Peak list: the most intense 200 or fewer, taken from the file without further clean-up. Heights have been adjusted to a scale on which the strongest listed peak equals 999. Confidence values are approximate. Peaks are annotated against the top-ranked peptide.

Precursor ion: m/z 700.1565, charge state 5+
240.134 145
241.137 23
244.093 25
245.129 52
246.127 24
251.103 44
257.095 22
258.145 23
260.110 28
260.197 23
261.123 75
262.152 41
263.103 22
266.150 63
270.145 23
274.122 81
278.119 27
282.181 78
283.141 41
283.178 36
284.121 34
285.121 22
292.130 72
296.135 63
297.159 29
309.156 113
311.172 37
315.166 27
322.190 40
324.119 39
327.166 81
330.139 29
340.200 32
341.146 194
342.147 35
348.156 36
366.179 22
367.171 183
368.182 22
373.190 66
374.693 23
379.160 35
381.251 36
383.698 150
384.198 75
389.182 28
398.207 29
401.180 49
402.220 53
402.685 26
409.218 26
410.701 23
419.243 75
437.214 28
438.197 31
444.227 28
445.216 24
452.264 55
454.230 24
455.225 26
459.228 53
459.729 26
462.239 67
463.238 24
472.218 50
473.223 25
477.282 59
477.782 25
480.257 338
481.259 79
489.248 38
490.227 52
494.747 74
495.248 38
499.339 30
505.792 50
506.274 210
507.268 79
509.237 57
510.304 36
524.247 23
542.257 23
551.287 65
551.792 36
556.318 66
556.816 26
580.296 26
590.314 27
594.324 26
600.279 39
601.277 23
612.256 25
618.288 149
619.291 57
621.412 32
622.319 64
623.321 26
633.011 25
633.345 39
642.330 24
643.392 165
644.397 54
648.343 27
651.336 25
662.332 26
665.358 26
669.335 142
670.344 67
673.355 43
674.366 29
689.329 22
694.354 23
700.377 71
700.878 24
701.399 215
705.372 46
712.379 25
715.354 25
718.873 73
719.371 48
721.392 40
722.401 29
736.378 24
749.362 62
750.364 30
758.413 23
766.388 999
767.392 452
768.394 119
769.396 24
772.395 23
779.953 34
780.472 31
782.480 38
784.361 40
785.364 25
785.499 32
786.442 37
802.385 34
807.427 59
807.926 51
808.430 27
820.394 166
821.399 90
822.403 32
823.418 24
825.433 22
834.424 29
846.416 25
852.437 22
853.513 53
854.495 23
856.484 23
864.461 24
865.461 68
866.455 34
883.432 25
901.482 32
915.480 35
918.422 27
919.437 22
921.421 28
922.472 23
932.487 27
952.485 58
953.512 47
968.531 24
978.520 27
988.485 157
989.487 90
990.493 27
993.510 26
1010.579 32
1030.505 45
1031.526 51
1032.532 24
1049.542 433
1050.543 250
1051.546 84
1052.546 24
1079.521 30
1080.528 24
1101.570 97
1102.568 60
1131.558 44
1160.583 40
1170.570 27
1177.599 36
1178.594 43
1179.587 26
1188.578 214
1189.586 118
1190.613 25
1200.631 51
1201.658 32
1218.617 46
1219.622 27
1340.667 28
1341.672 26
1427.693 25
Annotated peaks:
| m/z | ion |
|---|---|
| 240.134 | int APA |
| 241.137 | int APA 13C |
| 244.093 | int QD |
| 245.129 | y4-17^2+ |
| 251.103 | int SY |
| 258.145 | int SLG |
| 261.123 | int PY |
| 282.181 | int ALP |
| 292.130 | int YQ |
| 296.135 | b3 |
| 311.172 | int APAA |
| 315.166 | int VQS |
| 322.190 | y2 |
| 327.166 | int SAPA |
| 341.146 | int PQD |
| 342.147 | int PQD 13C |
| 348.156 | int PYS |
| 367.171 | b4 |
| 374.693 | y6-18^2+ |
| 379.160 | int SYQ |
| 381.251 | int PAIV |
| 383.698 | y6^2+ |
| 384.198 | y6^2+ 13C |
| 389.182 | int YQP |
| 409.218 | int SHAL |
| 410.701 | b8^2+ |
| 419.243 | y3 |
| 438.197 | int PQDP |
| 452.264 | a5 |
| 454.230 | int LPQD |
| 459.228 | b9^2+ |
| 459.729 | b9^2+ 13C |
| 480.257 | b5 |
| 481.259 | b5 13C |
| 489.248 | y4-17 |
| 490.227 | int PAASY |
| 494.747 | b10^2+ |
| 495.248 | b10^2+ 13C |
| 506.274 | y4 |
| 509.237 | int PQDPA |
| 551.287 | b11^2+ |
| 551.792 | b11^2+ 13C |
| 580.296 | y10-18^2+ |
| 618.288 | int PAASYQ |
| 619.291 | int PAASYQ 13C |
| 622.319 | int PQDPAI |
| 623.321 | int PQDPAI 13C |
| 669.335 | y5 |
| 670.344 | y5 13C |
| 705.372 | b7 |
| 749.362 | y6-17 |
| 750.364 | y6-17 13C |
| 766.388 | y6 |
| 767.392 | y6 13C |
| 768.394 | y6 13C2 |
| 769.396 | y6 13C3 |
| 802.385 | b8-18 |
| 820.394 | b8 |
| 821.399 | b8 13C |
| 822.403 | b8 13C2 |
| 865.461 | y7 |
| 952.485 | y8 |
| 988.485 | b10 |
| 989.487 | b10 13C |
| 990.493 | b10 13C2 |
| 1031.526 | y9-18 |
| 1032.532 | y9-18 13C |
| 1049.542 | y9 |
| 1050.543 | y9 13C |
| 1051.546 | y9 13C2 |
| 1052.546 | y9 13C3 |
| 1101.570 | b11 |
| 1102.568 | b11 13C |
| 1160.583 | b24^2+ |
| 1177.599 | y10 |
| 1178.594 | y10 13C |
| 1179.587 | y10 13C2 |
| 1200.631 | b12 |
| 1340.667 | y11 |
| 1341.672 | y11 13C |
| 1427.693 | y12 |
Proposed peptide: ASHALPQDPAIVQSSLGSAPAASYQPSVPYSPFR [confident]
Modified residues: none | Chemical formula: C157H238N42O49 | Theoretical neutral mass: 3495.7423 Da | Cleavages seen: 20 of 33 | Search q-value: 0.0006 | Observed mass: 3495.746 Da | Order not fixed by the main ion series: A1-H3, P6-Q7, Q13-A22, F33-R34

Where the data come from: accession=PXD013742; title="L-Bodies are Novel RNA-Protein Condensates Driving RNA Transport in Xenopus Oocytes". The sample analysed here came from Xenopus laevis. Experimental condition: material: oocyte lysate, cross-linked, size-exclusion void-volume fractions; time: stage II oocyte. Protein cleavage by trypsin. Data acquired on Q Exactive.